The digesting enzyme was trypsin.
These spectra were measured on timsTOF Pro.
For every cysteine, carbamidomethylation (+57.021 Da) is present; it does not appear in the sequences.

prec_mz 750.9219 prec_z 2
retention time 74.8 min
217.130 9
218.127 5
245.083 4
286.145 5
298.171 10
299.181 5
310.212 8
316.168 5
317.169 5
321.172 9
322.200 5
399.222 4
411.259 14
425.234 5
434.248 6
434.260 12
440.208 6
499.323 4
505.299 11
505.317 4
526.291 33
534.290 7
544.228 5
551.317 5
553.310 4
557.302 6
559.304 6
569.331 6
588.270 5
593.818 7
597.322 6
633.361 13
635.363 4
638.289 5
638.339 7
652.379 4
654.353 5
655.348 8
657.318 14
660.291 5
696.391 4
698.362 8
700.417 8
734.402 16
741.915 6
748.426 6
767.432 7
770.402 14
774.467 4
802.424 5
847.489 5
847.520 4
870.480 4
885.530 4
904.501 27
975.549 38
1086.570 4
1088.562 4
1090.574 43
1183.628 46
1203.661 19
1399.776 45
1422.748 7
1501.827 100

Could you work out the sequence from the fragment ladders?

A precursor at m/z 750.9219 with charge 2+ means a neutral mass of 1499.829 Da.

Reading the y ions from the C-terminus, with water plus a proton (19.018) as the start:
y? 321.172: +302.154 = an open gap
y? 434.260: +113.088 = L/I
y? 505.299: +71.039 = A
y? 633.361: +128.062 = Q
y? 734.402: +101.041 = T
y? 847.489: +113.087 = L/I
y? 904.501: +57.012 = G
y? 975.549: +71.048 = A
y? 1090.574: +115.025 = D
y? 1203.661: +113.087 = L/I
y? 1399.776: +196.115 = a gap (could be P + V, in either order)
From the last y ion to the whole peptide (MH+): 101.06 = T

b ladder from the N-terminus, baseline proton = 1.007:
b? 298.171: +297.164 = an open gap
b? 411.259: +113.088 = L/I
b? 526.291: +115.032 = D
b? 597.322: +71.031 = A
b? 654.353: +57.031 = G
b? 767.432: +113.079 = L/I

From these steps alone: T[196.115]LDAGLTQAL[302.154]. Read L as L or I.

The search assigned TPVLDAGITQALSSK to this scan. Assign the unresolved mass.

196.115 Da is PV, whose residues add up to 196.121.
302.154 Da is SSK, whose residues add up to 302.159.
Calculated mass 1499.820 Da; observed 1499.829 Da.

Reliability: 99%
Ion assignments: y3 at 321.172, y4 at 434.260, y5 at 505.299, y6 at 633.361, y7 at 734.402, y8 at 847.489, y9 at 904.501, y10 at 975.549, y11 at 1090.574, y12 at 1203.661, y14 at 1399.776, b3 at 298.171, b4 at 411.259, b5 at 526.291, b6 at 597.322, b7 at 654.353, b8 at 767.432, y12-NH3^2 at 593.818, a6 at 569.331, precursor-H2O^2 at 741.915, int(PVL) at 310.212, int(VLDA) at 399.222